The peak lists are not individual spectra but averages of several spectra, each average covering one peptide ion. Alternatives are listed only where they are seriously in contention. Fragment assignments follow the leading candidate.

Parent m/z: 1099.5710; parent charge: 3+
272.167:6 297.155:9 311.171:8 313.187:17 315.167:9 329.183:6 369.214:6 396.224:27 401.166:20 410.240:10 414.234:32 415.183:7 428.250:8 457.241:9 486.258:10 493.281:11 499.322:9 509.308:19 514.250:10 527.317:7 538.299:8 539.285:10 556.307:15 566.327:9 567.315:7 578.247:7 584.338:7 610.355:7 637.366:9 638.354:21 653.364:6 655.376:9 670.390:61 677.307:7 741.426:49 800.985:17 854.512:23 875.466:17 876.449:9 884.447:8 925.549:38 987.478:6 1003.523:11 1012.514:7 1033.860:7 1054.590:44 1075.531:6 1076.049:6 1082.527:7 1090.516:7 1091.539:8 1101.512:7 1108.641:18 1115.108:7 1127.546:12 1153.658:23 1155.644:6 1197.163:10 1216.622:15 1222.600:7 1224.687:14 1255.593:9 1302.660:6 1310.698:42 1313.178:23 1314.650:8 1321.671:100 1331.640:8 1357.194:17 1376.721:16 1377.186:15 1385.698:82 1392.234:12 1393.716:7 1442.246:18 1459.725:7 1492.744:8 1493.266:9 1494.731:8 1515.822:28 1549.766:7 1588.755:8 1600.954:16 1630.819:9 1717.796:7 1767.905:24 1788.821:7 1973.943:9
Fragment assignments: 272.167 -> y2; 401.166 -> b4; 486.258 -> a5; 514.250 -> b5; 610.355 -> y12-NH3²⁺; 677.307 -> b6; 800.985 -> y16²⁺; 1108.641 -> y11; 1115.108 -> y22²⁺; 1310.698 -> y25²⁺; 1392.234 -> y26²⁺; 1600.954 -> y16
Proposed sequence: AVDDIYPMYGDLQTNPPGLKPQAGSVLLAPR
Estimated confidence: tentative, 60%
Alternative assignments: something else, tentative, 40%

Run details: The material is from Escherichia coli. The method of fragmentation was HCD.